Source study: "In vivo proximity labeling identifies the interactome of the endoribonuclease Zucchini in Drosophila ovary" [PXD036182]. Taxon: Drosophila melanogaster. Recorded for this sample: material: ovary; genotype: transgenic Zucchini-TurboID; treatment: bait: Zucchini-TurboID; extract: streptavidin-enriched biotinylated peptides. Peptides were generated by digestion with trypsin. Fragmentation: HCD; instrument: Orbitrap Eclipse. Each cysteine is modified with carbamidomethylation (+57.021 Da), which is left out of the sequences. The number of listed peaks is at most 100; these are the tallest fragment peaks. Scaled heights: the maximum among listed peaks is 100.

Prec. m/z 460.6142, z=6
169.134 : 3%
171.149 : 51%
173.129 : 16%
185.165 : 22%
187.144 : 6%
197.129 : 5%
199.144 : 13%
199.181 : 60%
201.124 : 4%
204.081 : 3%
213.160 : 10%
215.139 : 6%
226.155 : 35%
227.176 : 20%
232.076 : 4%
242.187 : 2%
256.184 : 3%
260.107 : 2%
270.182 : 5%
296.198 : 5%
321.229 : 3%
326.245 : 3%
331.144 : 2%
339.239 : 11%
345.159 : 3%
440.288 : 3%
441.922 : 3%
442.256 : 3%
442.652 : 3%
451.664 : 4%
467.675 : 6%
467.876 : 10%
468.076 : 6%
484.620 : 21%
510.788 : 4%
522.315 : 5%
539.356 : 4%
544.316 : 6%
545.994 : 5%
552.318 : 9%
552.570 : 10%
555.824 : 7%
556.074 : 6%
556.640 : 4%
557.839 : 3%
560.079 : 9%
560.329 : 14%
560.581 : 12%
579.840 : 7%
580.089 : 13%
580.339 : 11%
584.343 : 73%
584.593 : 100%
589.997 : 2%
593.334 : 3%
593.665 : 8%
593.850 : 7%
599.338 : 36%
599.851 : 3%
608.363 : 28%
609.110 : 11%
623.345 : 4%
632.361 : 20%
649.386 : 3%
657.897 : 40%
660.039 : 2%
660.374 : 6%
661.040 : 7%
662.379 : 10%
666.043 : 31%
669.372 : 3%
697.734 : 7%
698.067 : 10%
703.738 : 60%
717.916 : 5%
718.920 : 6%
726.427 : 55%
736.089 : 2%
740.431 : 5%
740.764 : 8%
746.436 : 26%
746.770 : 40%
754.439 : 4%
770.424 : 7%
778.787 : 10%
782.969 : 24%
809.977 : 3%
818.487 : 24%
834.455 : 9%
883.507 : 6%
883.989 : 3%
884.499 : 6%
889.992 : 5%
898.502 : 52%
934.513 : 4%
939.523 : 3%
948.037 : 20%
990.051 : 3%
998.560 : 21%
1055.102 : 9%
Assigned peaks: 169.134 = int. VP-CO; 171.149 = int. VV-CO; 173.129 = int. TV-CO; 185.165 = int. LV-CO; 187.144 = y3++; 197.129 = int. VP; 199.144 = int. VV; 199.181 = a2; 201.124 = int. TV; 204.081 = int. CA-CO; 213.160 = int. LV; 215.139 = int. LT; 226.155 = int. PK; 227.176 = b2; 232.076 = int. CA; 242.187 = y2-H2O; 260.107 = int. VC; 296.198 = int. VVP; 326.245 = b3; 331.144 = int. VCA; 339.239 = int. PKL; 345.159 = int. CAL; 440.288 = int. PKLT; 442.256 = int. RER; 484.620 = y12+++; 522.315 = y13+++; 539.356 = int. PKLTV; 545.994 = y14+++; 557.839 = y9++; 599.338 = y15+++; 599.851 = y10-NH3++; 608.363 = y10++; 632.361 = y16+++; 649.386 = y11-NH3++; 657.897 = y11++; 666.043 = y17+++; 703.738 = y18+++; 717.916 = y12-NH3++; 726.427 = y12++; 746.436 = y19+++; 746.770 = y19+++ isotope; 778.787 = y20+++; 782.969 = y13++; 809.977 = y14-NH3++; 818.487 = y14++; 889.992 = y15-NH3++; 898.502 = y15++; 939.523 = y16-NH3++; 948.037 = y16++; 990.051 = y17-NH3++; 998.560 = y17++; 1055.102 = y18++
Suggested sequence: LLVVPKLTVCALHVTQTARERILK
Match confidence: 0.99
Alternative assignments: none in contention
Molecular formula: C124H220N36O32S; Precursor error: +0.0 ppm; Bond coverage: 15 of 23; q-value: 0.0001; Taxon: Drosophila melanogaster; Residues whose order the peaks leave open: Q16-R21, I22-K24